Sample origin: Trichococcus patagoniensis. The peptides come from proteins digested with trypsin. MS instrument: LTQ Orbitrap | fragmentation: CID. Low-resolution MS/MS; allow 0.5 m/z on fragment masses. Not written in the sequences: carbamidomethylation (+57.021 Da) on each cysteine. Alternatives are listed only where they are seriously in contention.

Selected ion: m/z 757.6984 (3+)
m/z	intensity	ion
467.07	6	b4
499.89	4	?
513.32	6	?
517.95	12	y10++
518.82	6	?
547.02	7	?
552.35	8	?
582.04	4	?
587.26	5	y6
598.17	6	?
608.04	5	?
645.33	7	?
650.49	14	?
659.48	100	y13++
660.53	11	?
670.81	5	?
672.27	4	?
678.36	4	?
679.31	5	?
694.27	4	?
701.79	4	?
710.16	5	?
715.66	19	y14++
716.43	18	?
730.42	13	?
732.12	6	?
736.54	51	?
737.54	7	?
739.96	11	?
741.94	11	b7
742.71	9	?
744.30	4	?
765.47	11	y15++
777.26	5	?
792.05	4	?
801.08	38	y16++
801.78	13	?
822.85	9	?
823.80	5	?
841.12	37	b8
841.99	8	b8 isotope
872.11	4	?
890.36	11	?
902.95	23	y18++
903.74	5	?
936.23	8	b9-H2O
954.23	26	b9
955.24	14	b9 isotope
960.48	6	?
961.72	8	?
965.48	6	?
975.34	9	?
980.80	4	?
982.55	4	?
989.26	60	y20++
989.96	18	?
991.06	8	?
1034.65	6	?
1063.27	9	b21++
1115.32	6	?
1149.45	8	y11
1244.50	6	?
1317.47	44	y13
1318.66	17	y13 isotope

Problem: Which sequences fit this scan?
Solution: M[+15.9949]M[+15.9949]GDGFAVIPADGNIYSPAKGK
Probability: 99%
Other possibilities: nothing close

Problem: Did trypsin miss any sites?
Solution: Missed after K20; count 1.

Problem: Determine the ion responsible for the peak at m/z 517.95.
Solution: The peak at m/z 517.95 is assigned to y10++, which represents the last 10 residues (GNIYSPAKGK), charge 2+.

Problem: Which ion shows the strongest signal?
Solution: m/z 659.48 is due to y13++, that is, the last 13 residues (PADGNIYSPAKGK), charge 2+.

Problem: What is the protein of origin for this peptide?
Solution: PTS system glucose-specific IIA component (C8U37_105127, A0A2T5IN44), residues 44 to 65.